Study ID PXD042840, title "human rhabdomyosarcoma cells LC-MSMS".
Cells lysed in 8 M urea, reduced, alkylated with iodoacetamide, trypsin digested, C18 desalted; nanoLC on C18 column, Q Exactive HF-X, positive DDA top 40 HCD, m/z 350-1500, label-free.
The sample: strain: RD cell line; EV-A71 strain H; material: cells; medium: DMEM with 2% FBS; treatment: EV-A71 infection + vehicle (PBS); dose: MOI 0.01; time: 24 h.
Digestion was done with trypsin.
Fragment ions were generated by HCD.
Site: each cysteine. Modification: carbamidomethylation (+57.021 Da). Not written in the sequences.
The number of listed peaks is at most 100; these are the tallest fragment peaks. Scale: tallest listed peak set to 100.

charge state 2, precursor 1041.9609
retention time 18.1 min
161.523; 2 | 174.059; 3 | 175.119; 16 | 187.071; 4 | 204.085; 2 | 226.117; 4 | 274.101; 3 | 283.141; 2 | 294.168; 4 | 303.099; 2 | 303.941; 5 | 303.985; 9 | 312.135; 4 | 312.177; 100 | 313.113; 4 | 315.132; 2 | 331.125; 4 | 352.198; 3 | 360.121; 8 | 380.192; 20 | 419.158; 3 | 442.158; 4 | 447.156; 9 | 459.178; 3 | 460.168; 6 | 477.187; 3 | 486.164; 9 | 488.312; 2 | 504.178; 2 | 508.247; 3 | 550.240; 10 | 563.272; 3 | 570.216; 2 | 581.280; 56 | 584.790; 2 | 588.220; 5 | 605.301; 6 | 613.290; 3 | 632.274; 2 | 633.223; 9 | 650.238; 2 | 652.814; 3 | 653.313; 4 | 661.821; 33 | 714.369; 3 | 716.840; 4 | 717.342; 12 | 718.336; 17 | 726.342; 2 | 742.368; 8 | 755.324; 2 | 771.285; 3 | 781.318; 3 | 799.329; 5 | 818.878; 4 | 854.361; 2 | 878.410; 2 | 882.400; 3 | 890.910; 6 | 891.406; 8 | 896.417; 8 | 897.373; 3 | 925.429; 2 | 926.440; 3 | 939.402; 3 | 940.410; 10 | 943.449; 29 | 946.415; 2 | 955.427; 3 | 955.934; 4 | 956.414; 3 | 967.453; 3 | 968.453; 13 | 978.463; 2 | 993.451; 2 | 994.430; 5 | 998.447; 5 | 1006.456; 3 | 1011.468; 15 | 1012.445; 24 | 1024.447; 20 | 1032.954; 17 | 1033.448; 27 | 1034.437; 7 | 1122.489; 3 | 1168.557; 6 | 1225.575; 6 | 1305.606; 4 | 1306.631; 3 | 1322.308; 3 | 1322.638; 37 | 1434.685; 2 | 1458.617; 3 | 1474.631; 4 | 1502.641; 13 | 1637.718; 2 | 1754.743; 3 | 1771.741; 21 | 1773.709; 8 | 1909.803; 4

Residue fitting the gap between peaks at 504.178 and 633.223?
The distance between the peaks is 129.045, which fits the residue mass of glutamate (E), 129.043.

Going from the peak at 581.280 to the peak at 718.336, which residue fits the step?
They sit 137.056 apart, and that matches histidine (H) (residue mass 137.059).

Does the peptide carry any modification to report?
Yes, the peptide carries acetylation on the N-terminus.

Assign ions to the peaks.
175.119 -> y1, 312.177 -> y2, 581.280 -> y5, 718.336 -> y6, 943.449 -> y8, 1168.557 -> y10, 584.790 -> y10²⁺, 1225.575 -> y11, 613.290 -> y11²⁺, 1322.638 -> y12, 661.821 -> y12²⁺, 818.878 -> y15²⁺, 890.910 -> y17²⁺, 955.427 -> y18²⁺, 174.059 -> b1, 303.099 -> b2, 360.121 -> b3, 447.156 -> b4, 504.178 -> b5, 633.223 -> b6, 1502.641 -> b14, 1771.741 -> b17, 294.168 -> y2-H2O, 563.272 -> y5-H2O, 925.429 -> y8-H2O, 926.440 -> y8-NH3, 1305.606 -> y12-NH3, 652.814 -> y12-H2O²⁺, 653.313 -> y12-NH3²⁺, 716.840 -> y13-H2O²⁺, 717.342 -> y13-NH3²⁺, 882.400 -> y17-NH3²⁺, 946.415 -> y18-H2O²⁺, 486.164 -> b5-H2O, 419.158 -> a4, 1474.631 -> a14, 1032.954 -> p-H2O²⁺, 1033.448 -> p-NH3²⁺, 187.071 -> int(EG), 226.117 -> int(QP), 283.141 -> int(QPG), 315.132 -> int(GEQ), 331.125 -> int(EGSG), 380.192 -> int(QPGP), 605.301 -> int(PGPQPQ), 891.406 -> y17²⁺ isotope, 955.934 -> y18²⁺ isotope

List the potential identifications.
(ac)-MEGSGEQPGPQPQHPGDHR
Certainty: 0.99
Next best: none

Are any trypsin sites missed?
No, none.

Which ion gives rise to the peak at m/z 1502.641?
Peak at m/z 1502.641, assigned b14: the first 14 residues (MEGSGEQPGPQPQH), charge 1+.

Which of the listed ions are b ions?
b1, b2, b3, b4, b5, b6, b14 and b17.